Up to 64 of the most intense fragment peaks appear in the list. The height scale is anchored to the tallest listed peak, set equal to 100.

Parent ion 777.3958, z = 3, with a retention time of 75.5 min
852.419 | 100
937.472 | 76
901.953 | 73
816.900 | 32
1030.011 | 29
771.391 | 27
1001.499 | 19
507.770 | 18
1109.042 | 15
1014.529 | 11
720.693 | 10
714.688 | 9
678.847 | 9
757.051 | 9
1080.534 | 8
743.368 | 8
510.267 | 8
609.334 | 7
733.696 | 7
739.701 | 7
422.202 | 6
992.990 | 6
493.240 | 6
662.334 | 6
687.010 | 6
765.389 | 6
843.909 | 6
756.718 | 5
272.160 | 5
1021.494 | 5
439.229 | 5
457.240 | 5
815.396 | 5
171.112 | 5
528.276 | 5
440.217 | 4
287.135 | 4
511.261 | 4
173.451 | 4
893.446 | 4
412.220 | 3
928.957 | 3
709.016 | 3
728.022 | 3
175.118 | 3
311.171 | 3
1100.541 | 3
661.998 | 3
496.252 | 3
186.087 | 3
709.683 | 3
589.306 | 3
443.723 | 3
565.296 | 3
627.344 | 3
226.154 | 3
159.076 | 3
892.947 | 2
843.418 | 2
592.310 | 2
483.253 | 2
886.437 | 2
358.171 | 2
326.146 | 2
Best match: LGTGQAVAFENIDKAPEERER
Estimated confidence: almost certain
Theoretical neutral mass: 2329.1662 Da; Mass error: -0.3 ppm; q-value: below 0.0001; Protein: Elongation factor Tu (tuf, A0A3E2VS70); Protein positions: 40-60; Protein's organism: Enterocloster citroniae; Stretches of unproven order: N11-D13, P16-E17, E18-E20
Annotation:
175.118 → y1 +R
589.306 → y4 +ERE
815.396 → y6 +PE
886.437 → y7 +A
443.723 → y7++
1014.529 → y8 +K
507.770 → y8++
678.847 → y11++ +NID
743.368 → y12++ +E
816.900 → y13++ +F
852.419 → y14++ +A
901.953 → y15++ +V
937.472 → y16++ +A
1001.499 → y17++ +Q
1030.011 → y18++ +G
687.010 → y18+++
1080.534 → y19++ +T
720.693 → y19+++
1109.042 → y20++ +G
739.701 → y20+++
171.112 → b2 +LG
272.160 → b3 +T
457.240 → b5 +GQ
528.276 → b6 +A
627.344 → b7 +V
287.135 → y2-NH3
843.418 → y14-H2O++
843.909 → y14-NH3++
892.947 → y15-H2O++
893.446 → y15-NH3++
928.957 → y16-NH3++
992.990 → y17-NH3++
1021.494 → y18-NH3++
1100.541 → y20-NH3++
311.171 → b4-H2O
439.229 → b5-H2O
440.217 → b5-NH3
510.267 → b6-H2O
609.334 → b7-H2O
771.391 → precursor-H2O+++
159.076 → internal GT
186.087 → internal GQ
358.171 → internal TGQA
412.220 → internal DKAP

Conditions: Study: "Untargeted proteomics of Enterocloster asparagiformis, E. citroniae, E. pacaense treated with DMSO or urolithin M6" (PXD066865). Recorded for this sample: material: cell lysate; treatment: vehicle (DMSO); time: 4 h. Digestion protease: trypsin. Instrument for these spectra: Orbitrap Fusion.